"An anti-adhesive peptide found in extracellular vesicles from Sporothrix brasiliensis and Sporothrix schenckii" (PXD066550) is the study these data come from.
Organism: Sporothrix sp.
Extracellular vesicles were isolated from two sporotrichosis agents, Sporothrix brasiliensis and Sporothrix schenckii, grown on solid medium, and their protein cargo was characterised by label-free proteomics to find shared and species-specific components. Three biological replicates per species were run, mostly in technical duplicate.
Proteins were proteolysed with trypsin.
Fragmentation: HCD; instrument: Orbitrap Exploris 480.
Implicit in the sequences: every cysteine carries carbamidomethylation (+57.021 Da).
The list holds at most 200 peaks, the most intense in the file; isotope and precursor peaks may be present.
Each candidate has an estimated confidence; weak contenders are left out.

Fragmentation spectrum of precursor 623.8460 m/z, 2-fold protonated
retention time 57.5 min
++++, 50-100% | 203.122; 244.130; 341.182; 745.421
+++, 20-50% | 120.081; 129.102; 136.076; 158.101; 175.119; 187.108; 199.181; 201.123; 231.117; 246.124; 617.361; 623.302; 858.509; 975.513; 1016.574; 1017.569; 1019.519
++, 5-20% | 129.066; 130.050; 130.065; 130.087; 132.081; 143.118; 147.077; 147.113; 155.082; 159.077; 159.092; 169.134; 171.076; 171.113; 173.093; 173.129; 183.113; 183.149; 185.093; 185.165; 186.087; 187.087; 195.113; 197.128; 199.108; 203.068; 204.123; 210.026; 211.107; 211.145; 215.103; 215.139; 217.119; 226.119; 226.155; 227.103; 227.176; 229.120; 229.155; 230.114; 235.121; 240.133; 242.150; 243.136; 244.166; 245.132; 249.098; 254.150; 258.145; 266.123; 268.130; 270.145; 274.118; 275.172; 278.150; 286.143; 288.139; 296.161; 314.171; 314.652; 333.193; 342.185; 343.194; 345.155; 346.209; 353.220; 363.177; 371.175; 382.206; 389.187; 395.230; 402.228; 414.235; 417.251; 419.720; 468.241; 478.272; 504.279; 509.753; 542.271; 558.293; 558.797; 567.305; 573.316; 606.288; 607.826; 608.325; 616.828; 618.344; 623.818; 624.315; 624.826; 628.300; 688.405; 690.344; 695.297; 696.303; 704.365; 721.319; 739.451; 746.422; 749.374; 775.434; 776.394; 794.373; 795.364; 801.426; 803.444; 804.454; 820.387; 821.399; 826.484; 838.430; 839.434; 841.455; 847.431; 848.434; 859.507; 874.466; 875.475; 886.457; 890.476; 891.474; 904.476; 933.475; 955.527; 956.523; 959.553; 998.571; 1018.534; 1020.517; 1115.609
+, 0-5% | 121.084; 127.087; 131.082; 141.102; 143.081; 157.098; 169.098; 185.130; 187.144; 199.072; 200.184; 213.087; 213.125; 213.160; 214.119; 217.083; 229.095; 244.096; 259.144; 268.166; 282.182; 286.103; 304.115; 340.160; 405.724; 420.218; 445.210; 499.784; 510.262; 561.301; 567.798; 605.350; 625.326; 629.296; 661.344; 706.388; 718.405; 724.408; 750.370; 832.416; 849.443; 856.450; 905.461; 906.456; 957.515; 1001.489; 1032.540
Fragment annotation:
  147.113 y1 +K
  275.172 y3 +GA
  346.209 y4 +A
  417.251 y5 +A
  504.279 y6 +S
  617.361 y7 +L
  688.405 y8 +A
  745.421 y9 +G
  858.509 y10 +L
  959.553 y11 +T
  1016.574 y12 +G
  231.117 b2 +MV
  288.139 b3 +G
  389.187 b4 +T
  129.102 y1-H2O
  130.087 y1-NH3
  201.123 y2-NH3
  258.145 y3-NH3
  998.571 y12-H2O
  499.784 y12-H2O++
  371.175 b4-H2O
  203.122 a2
  230.114 int SAA
  242.150 int LGA
  204.123 a2 isotope
  746.422 y9 isotope
  859.507 y10 isotope
  1017.569 y12 isotope
ID: MVGTLGALSAAGAK
Conf.: 99%
Could also be: none
Modified residues: none; Precursor error: +1.9 ppm; Intensity explained: 25%; Observed mass: 1245.677 Da